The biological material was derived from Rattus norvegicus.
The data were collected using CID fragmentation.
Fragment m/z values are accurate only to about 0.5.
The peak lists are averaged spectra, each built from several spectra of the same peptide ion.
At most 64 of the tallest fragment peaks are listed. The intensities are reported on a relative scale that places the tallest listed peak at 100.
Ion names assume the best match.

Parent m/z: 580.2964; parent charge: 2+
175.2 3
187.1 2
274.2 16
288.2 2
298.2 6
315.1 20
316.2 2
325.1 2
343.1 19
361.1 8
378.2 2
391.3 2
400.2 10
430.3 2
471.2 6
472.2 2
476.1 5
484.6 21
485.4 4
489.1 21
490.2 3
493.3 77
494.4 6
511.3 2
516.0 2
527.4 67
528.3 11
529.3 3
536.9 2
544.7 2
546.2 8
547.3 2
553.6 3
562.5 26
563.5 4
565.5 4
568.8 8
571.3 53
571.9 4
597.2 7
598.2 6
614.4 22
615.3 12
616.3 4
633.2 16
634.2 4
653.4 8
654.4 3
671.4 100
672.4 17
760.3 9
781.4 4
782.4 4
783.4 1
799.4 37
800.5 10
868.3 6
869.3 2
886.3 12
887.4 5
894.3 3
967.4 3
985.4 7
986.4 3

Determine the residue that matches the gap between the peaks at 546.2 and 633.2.
The gap comes to 87.0. The residue that fits is serine (S), residue mass 87.0.

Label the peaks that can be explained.
274.2 = y2; 343.1 = b3-H2O; 361.1 = b3; 400.2 = y8²⁺; 430.3 = y4; 471.2 = b4-H2O; 489.1 = b4; 490.2 = b4 isotope; 493.3 = y9²⁺; 527.4 = y5; 528.3 = y5 isotope; 546.2 = b5; 547.3 = b5 isotope; 571.3 = precursor-H2O²⁺; 597.2 = y6-NH3; 614.4 = y6; 633.2 = b6; 634.2 = b6 isotope; 653.4 = y7-H2O; 671.4 = y7; 672.4 = y7 isotope; 781.4 = y8-H2O; 799.4 = y8; 800.5 = y8 isotope; 868.3 = b9-H2O; 886.3 = b9; 887.4 = b9 isotope

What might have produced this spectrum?
SSWQGSPGVVR
How sure: confident, 99%

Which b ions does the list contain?
b3, b4, b5, b6 and b9.

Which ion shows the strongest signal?
mz=671.4; ion=y7; description=the last 7 residues (GSPGVVR), charge 1+